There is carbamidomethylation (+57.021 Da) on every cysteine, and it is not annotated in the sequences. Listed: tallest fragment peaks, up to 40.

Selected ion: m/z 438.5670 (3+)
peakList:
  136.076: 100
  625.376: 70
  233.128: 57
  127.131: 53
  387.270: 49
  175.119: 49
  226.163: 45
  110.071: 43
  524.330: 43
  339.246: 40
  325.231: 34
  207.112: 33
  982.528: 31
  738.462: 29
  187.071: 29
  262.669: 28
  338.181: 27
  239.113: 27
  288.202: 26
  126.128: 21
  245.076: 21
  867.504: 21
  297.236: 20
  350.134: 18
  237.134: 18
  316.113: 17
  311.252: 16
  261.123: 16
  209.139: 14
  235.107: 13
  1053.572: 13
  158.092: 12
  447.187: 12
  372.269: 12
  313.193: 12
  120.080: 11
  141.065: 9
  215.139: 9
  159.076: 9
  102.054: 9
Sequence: PYADEITHVLR
Match probability: 99%
Calculated mass: 1312.6776 Da
Share of listed intensity explained: 77%
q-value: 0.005
Protein: ATP synthase gamma chain (atpG, A0AA45L434)
Annotated peaks:
175.12: y1
288.20: y2
387.27: y3
524.33: y4
262.67: y4(2+)
625.38: y5
313.19: y5(2+)
738.46: y6
867.50: y7
982.53: y8
1053.57: y9
261.12: b2
447.19: b4
158.09: y1-NH3
233.13: a2
159.08: int AD-CO
187.07: int AD
207.11: int YA-CO
209.14: int HV-CO
215.14: int IT
235.11: int YA
237.13: int HV
239.11: int TH
245.08: int DE
316.11: int ADE
338.18: int THV
350.13: int YAD
102.05: imm E
110.07: imm H
136.08: imm Y

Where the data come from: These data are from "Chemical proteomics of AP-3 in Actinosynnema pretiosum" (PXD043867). Material from Actinosynnema pretiosum was analysed. The study asks which proteins of the ansamitocin P-3 (AP-3) producer Actinosynnema pretiosum bind its own product. Cell lysates were photo-crosslinked with an AP-3-derived diazirine-alkyne probe (QG-YNE) or a control probe lacking AP-3 (dead-YNE), enriched on streptavidin, and compared by TMT 2-plex in three assays with different UV exposure times. Recorded for this sample: strain: ATCC 31280; material: mycelium cell lysate; genotype: wild type; extract: photoaffinity probe pull-down, streptavidin enrichment; tmt mix: dead-YNE control probe (126) and QG-YNE AP-3 probe (127). The proteins underwent trypsin digestion. The peptide ions were fragmented by HCD; the mass spectrometer was Orbitrap Fusion Lumos.